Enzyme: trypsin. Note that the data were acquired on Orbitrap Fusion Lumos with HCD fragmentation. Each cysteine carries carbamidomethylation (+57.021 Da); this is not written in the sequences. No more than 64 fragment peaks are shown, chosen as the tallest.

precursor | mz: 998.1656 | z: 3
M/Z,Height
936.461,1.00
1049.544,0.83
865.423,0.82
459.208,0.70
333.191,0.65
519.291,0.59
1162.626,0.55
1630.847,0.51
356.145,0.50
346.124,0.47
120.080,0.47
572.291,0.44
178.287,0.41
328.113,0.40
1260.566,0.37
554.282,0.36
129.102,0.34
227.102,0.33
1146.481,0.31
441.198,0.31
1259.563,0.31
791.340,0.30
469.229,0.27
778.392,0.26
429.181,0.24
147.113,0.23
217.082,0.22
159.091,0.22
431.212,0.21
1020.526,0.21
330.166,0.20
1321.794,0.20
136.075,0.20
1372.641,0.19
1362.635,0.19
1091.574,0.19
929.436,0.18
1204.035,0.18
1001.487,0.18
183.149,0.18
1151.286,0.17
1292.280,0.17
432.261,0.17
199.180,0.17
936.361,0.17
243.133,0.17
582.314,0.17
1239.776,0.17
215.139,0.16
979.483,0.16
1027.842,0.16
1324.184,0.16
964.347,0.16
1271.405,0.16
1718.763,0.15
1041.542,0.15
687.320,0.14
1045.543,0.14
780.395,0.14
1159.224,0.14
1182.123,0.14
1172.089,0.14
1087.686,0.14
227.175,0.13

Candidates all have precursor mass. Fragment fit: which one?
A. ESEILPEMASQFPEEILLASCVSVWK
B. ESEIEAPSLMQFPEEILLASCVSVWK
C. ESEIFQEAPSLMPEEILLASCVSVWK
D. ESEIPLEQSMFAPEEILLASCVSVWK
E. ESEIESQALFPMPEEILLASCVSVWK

ESEILPEMASQFPEEILLASCVSVWK, choice A. Totals of matched b and y ions: 17 for A, 15 for B, 15 for C, 15 for D and 15 for E.

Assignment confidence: confident, 99%
Assignments: {"imm F": 120.080, "y1-H2O": 129.102, "y1": 147.113, "imm W": 159.091, "internal IL-CO": 199.180, "internal EI-CO": 215.139, "b2": 217.082, "internal PE": 227.102, "internal IL": 227.175, "internal EI": 243.133, "b3-H2O": 328.113, "internal SEI": 330.166, "y2": 333.191, "b3": 346.124, "internal PEE": 356.145, "internal PEMA": 429.181, "a4": 431.212, "y3": 432.261, "b4-H2O": 441.198, "b4": 459.208, "internal PEEI": 469.229, "y4": 519.291, "b5-H2O": 554.282, "b5": 572.291, "internal PEEIL": 582.314, "y6": 778.392, "y7": 865.423, "b8": 929.436, "y8": 936.461, "y9": 1049.544, "y10": 1162.626, "y23^2": 1324.184, "b12": 1362.635, "y14": 1630.847}